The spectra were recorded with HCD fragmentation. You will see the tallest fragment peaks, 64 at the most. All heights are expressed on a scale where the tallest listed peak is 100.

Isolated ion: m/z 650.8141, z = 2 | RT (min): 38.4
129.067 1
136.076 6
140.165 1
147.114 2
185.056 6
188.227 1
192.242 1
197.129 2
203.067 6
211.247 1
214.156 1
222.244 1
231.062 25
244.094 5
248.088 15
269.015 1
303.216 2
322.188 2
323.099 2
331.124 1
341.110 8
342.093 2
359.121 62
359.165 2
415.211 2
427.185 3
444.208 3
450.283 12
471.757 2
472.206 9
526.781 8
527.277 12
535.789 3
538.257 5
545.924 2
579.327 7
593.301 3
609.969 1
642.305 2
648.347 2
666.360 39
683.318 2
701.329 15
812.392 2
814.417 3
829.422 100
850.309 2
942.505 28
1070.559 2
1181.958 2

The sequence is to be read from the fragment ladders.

Precursor: m/z 650.8141; charge: 2+; neutral mass: 1299.614 Da.

Starting from water plus a proton (19.018), the y series reads from the C-terminus:
y1 147.114: +128.096 = K
y2 303.216: +156.102 = R
y3 450.283: +147.067 = F
y4 579.327: +129.044 = E
y5 666.360: +87.033 = S
y6 829.422: +163.062 = Y
y7 942.505: +113.083 = L/I
y8 1070.559: +128.054 = Q
From the end of the y ladder to the whole peptide (MH+): 230.06 = tentatively D + D

b ladder as read from the N-terminus, with a proton (1.007) as the base:
b2 231.062: +230.055 = tentatively D + D
b3 359.121: +128.059 = Q
b4 472.206: +113.085 = L/I

Together the steps give [230.055]QLYSEFRK, with each open stretch written as its mass. Each L may be isoleucine.

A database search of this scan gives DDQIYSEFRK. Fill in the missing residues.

The gap of 230.055 is DD, calculated 230.054.
Whole peptide: calculated 1299.610 Da, measured 1299.614.

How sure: secure, 99%
Assignments: {"y6": 829.422, "b3": 359.121, "y5": 666.360, "y7": 942.505, "b2": 231.062, "y3": 450.283, "y8-NH3^2+": 527.277, "b4": 472.206, "b3-H2O": 341.110, "y8-H2O^2+": 526.781, "y4": 579.327, "a2": 203.067, "imm(Y)": 136.076, "int. DQ": 244.094, "y8^2+": 535.789, "a4": 444.208, "y9^2+": 593.301, "y7^2+": 471.757, "y8": 1070.559, "y6-NH3": 812.392, "y2": 303.216, "y5-H2O": 648.347, "p-NH3^2+": 642.305, "y6^2+": 415.211, "b3-NH3": 342.093, "y1": 147.114, "a3": 331.124}